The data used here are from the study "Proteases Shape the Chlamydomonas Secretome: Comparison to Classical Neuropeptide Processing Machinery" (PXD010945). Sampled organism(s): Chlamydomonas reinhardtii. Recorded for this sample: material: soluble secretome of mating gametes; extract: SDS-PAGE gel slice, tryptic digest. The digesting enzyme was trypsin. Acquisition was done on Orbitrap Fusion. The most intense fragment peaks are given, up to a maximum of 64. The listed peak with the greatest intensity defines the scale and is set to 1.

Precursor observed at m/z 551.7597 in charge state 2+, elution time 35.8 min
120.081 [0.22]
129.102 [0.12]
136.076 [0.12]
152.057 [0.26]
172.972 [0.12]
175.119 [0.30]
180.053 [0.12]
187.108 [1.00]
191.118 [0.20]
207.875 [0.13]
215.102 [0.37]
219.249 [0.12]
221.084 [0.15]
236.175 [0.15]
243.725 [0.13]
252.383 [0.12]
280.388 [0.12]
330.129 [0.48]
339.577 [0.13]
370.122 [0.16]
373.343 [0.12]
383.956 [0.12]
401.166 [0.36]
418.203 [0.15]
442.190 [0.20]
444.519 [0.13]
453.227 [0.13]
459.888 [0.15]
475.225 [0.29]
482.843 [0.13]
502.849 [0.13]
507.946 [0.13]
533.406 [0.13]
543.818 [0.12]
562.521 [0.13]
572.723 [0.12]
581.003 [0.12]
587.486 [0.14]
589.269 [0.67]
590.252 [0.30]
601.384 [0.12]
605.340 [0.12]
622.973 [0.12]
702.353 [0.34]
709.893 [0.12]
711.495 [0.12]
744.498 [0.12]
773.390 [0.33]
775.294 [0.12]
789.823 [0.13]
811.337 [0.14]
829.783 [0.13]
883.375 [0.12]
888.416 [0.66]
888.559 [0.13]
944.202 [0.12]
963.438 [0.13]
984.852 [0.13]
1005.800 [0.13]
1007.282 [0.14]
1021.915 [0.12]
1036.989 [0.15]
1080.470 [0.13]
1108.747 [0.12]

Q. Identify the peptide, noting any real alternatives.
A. DVDALNGGADR
Conf.: almost certain

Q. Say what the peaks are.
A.
ion	m/z
a2	187.108
y6	589.269
y9	888.416
b3	330.129
b2	215.102
b4	401.166
y7	702.353
y8	773.390
y1	175.119
y5	475.225
y4	418.203

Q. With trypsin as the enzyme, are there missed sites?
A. None.